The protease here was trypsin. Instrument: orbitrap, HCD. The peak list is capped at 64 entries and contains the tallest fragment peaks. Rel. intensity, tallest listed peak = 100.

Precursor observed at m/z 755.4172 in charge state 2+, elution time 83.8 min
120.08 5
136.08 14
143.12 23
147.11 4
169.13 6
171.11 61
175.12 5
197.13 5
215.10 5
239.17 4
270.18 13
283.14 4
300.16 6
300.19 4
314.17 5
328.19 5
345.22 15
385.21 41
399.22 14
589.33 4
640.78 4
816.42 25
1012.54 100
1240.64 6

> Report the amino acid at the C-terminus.
R, that is, arginine.

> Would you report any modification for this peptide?
The answer is no.

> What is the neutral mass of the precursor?
Subtract 1.00728 from the m/z and multiply the result by 2: 1508.820 Da.

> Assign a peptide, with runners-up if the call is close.
* AVVDIPVPTSADLGR, probability 99%

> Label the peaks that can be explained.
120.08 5 ?
136.08 14 ?
143.12 23 a2
147.11 4 ?
169.13 6 int(PV-CO)
171.11 61 b2
175.12 5 y1
197.13 5 int(PV)
215.10 5 int(VD)
239.17 4 ?
270.18 13 b3
283.14 4 ?
300.16 6 int(ADL)
300.19 4 ?
314.17 5 int(VVD)
328.19 5 int(VDI)
345.22 15 y3
385.21 41 b4
399.22 14 ?
589.33 4 ?
640.78 4 ?
816.42 25 y8
1012.54 100 y10
1240.64 6 ?